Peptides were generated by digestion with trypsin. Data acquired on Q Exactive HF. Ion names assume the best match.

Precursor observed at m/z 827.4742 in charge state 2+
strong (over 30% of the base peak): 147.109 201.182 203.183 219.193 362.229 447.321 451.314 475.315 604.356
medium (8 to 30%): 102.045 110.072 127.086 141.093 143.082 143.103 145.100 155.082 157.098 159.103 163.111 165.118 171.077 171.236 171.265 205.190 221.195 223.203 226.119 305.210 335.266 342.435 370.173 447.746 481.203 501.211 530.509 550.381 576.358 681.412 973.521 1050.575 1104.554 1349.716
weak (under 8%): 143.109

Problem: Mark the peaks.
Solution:
cleaved tag 305.210
b1 362.229
a2 447.321
y1 451.314
b2 475.315
PTGNM internal 501.211
y2 550.381
a3 576.358
b3 604.356
y3 681.412
b7 973.521
y7 1050.575
b8 1104.554

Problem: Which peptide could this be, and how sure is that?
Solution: (itraq8)-GIEPTGNMVK(itraq8)
Confidence: confident, 99%

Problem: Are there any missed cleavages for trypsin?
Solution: No site was missed.

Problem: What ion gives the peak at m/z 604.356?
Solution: The peak at m/z 604.356 is b3: the first 3 residues (GIE), charge 1+.